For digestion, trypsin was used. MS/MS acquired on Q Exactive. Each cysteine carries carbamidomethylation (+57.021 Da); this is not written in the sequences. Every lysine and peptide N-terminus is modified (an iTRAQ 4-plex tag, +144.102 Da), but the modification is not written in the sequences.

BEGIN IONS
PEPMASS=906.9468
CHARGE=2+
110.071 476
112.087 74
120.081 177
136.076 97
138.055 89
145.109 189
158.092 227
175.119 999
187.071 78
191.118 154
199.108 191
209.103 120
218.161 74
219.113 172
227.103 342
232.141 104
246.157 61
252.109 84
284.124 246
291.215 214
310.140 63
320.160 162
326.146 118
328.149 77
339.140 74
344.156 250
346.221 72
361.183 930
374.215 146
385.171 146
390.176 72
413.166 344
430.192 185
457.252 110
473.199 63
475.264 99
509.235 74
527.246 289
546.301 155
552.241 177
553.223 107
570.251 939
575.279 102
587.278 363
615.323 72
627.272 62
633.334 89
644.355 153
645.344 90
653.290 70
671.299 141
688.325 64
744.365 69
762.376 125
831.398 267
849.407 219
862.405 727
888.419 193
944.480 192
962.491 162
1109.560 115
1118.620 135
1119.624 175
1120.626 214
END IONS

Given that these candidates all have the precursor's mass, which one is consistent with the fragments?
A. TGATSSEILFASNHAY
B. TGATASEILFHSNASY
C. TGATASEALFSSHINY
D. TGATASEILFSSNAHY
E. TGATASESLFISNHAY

Best fit: E
How many b and y ions match? 4 for A, 6 for B, 6 for C, 7 for D and 10 for E.

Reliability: almost certain
Fragment matches:
110.071  imm(H)
120.081  imm(F)
136.076  imm(Y)
145.109  tag ion
218.161  a1+
246.157  b1+
339.140  SNH internal
346.221  a3+
374.215  b3+
390.176  y3+
457.252  b4-H2O+
475.264  b4+
546.301  b5+
615.323  b6-H2O+
633.334  b6+
744.365  b7-H2O+
762.376  b7+
831.398  b8-H2O+
849.407  b8+
944.480  b9-H2O+
962.491  b9+
1109.560  b10+